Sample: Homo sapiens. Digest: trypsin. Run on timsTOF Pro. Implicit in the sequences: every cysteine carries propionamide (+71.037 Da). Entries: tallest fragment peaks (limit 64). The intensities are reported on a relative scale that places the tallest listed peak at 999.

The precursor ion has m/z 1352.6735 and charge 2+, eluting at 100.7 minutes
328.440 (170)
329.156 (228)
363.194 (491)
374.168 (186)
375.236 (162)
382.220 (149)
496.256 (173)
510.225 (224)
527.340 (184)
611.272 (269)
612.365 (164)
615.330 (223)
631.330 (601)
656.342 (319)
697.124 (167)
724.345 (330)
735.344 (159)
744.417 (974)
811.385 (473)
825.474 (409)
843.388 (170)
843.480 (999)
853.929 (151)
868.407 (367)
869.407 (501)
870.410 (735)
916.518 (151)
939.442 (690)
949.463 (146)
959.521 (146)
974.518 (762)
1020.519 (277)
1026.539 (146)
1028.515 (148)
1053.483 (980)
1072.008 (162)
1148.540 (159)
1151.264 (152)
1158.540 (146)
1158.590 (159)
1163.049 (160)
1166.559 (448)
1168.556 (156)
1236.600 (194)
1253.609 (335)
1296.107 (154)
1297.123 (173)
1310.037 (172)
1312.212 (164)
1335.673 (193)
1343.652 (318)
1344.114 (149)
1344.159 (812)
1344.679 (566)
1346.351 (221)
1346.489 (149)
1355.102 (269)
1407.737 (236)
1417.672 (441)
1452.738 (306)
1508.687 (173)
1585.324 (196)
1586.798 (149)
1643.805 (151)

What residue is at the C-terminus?
K, lysine.

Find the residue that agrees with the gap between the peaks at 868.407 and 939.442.
Subtraction gives 71.035, which matches the residue mass of alanine (A) (71.037).

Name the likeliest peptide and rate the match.
TTSDLLLVMSNLYSLNAGSLTM[Oxidation]SEK (confidence 99%)

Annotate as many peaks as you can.
363.194 is y3, 510.225 is y4, 611.272 is y5, 724.345 is y6, 811.385 is y7, 868.407 is y8, 939.442 is y9, 1053.483 is y10, 1166.559 is y11, 1253.609 is y12, 1643.805 is y15, 631.330 is b6, 744.417 is b7, 843.480 is b8, 974.518 is b9, 1148.540 is y11-H2O, 1236.600 is y12-NH3, 1028.515 is y19-H2O++, 825.474 is b8-H2O, 1158.590 is b11-NH3, 1343.652 is precursor-H2O++, 1344.159 is precursor-NH3++

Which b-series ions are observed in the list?
b6, b7, b8 and b9.

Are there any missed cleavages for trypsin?
Missed cleavages: none.